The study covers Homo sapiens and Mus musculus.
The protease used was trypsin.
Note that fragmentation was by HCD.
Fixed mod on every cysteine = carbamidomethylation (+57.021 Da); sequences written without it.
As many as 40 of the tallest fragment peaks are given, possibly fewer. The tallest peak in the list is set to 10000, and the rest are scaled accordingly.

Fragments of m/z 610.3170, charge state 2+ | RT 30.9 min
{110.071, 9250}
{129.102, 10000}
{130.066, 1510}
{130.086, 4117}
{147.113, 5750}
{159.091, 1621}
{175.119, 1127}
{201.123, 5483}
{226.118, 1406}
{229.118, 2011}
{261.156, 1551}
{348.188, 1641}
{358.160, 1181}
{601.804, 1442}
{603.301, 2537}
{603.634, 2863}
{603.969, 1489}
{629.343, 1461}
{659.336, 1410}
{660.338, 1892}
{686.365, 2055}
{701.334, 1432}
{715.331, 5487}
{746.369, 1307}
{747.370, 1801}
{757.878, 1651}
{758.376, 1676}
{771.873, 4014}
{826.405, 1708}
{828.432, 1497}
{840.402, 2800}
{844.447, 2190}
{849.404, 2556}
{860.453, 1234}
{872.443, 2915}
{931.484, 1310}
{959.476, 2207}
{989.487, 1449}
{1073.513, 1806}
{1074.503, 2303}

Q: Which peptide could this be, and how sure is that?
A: MREIVGWSNK, very strong

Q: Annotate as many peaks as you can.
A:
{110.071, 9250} ?
{129.102, 10000} y1-18
{130.066, 1510} ?
{130.086, 4117} y1-17
{147.113, 5750} y1
{159.091, 1621} imm. W
{175.119, 1127} ?
{201.123, 5483} ?
{226.118, 1406} ?
{229.118, 2011} ?
{261.156, 1551} y2
{348.188, 1641} y3
{358.160, 1181} ?
{601.804, 1442} p-17(2+)
{603.301, 2537} ?
{603.634, 2863} ?
{603.969, 1489} ?
{629.343, 1461} b5
{659.336, 1410} ?
{660.338, 1892} ?
{686.365, 2055} b6
{701.334, 1432} ?
{715.331, 5487} ?
{746.369, 1307} ?
{747.370, 1801} ?
{757.878, 1651} ?
{758.376, 1676} ?
{771.873, 4014} ?
{826.405, 1708} ?
{828.432, 1497} ?
{840.402, 2800} ?
{844.447, 2190} a7
{849.404, 2556} ?
{860.453, 1234} ?
{872.443, 2915} b7
{931.484, 1310} a8
{959.476, 2207} b8
{989.487, 1449} ?
{1073.513, 1806} b9
{1074.503, 2303} ?

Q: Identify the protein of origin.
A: Glutamate decarboxylase 1 (Gad1, P48318, Mus musculus), residues 232 to 241.

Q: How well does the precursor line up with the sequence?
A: The calculated m/z comes out at 610.3162, for an error of +1.2 ppm.

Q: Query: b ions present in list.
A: b5, b6, b7, b8 and b9.